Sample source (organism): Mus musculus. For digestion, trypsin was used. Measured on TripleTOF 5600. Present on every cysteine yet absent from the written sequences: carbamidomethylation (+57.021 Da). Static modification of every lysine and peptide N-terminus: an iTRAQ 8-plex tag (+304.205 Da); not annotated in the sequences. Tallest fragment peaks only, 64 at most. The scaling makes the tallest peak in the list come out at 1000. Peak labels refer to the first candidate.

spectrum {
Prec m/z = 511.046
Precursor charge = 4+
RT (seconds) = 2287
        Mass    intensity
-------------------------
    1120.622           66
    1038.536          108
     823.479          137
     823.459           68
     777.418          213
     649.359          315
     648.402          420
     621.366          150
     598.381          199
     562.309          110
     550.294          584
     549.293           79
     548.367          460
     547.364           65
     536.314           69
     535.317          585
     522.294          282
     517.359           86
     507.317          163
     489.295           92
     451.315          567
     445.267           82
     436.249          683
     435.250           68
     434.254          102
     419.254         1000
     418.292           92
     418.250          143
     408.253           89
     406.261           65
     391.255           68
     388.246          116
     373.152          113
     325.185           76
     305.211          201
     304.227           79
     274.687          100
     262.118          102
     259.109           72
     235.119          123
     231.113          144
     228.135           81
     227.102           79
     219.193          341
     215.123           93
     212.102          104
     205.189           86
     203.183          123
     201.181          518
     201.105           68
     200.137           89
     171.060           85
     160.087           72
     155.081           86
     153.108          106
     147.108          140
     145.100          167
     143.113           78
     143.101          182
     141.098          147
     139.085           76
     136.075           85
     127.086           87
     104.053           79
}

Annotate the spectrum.
451.32 → y1 +K
548.37 → y2 +P
274.69 → y2^2+
419.25 → b1 +N
550.29 → b2 +M
649.36 → b3 +V
777.42 → b4 +Q
1038.54 → b6 +FN
391.26 → a1
522.29 → a2
621.37 → a3
104.05 → imm(M)
305.21 → intact tag

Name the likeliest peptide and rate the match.
NMVQFNLQTLPK [0.99]